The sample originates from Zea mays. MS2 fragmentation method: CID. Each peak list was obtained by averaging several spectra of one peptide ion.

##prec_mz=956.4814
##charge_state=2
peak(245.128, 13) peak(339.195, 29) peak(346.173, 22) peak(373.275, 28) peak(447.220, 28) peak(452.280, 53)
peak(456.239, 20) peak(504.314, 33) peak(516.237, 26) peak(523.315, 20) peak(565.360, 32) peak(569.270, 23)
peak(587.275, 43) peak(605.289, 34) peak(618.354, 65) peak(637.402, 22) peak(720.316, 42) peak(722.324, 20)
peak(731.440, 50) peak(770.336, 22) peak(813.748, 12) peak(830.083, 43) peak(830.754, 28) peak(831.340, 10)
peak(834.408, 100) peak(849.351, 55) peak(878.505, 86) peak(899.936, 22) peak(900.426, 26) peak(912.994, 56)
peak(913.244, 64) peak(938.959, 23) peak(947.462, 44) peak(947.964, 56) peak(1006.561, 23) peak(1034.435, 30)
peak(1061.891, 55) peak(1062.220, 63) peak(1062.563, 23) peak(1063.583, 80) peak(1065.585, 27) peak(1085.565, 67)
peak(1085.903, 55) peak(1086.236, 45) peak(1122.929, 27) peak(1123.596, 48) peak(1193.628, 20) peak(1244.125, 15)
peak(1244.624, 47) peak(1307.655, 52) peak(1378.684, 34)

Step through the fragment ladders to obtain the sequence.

The precursor m/z of 956.4814 at charge 2+ translates to a neutral mass of 1910.948 Da.

y ions read from the C-terminal end; the starting point is water plus a proton (19.018):
y? 373.275: +354.257 = unidentified residues
y? 504.314: +131.039 = M
y? 618.354: +114.040 = N
y? 731.440: +113.086 = L/I
y? 878.505: +147.065 = F
y? 1006.561: +128.056 = Q
y? 1063.583: +57.022 = G
y? 1307.655: +244.072 = perhaps D + E, or M(+15.99) + P (order unknown)
y? 1378.684: +71.029 = A
Last y ion to MH+: 533.27 = unidentified residues

Take a proton (1.007) as the start and read the b series from the N-terminus:
b2 245.128: +244.121 = perhaps F + P, or L/I + M (order unknown)
b3 346.173: +101.045 = T
b4 447.220: +101.047 = T
b6 605.289: +158.069 = perhaps A + S, or G + T (order unknown)
b7 720.316: +115.027 = D
b8 849.351: +129.035 = E
b10 1034.435: +185.084 = perhaps A + N, or G + Q (order unknown)

Joining the ladders at b 447.220 and y 1378.684: 87.06 = S

So far the sequence reads (244.121 Da)TTSADEGQFLNM(354.257 Da), with masses in place of the unread parts. L = Leu or Ile.

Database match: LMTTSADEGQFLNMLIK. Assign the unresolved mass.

LM weighs 244.125, for the gap of 244.121.
LIK weighs 354.263, for the gap of 354.257.
The peptide's calculated mass is 1910.948 Da.

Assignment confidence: 0.99
Peak annotations: 834.408: y15 2+; 878.505: y7; 1063.583: y9; 618.354: y5; 947.964: precursor-NH3 2+; 849.351: b8; 1307.655: y11; 731.440: y6; 947.462: precursor-H2O 2+; 587.275: b6-H2O; 720.316: b7; 1378.684: y12; 605.289: b6; 504.314: y4; 1034.435: b10; 373.275: y3; 447.220: b4; 900.426: y16 2+ isotope; 516.237: b5-H2O; 1006.561: y8; 346.173: b3; 899.936: y16 2+; 245.128: b2; 831.340: b8-H2O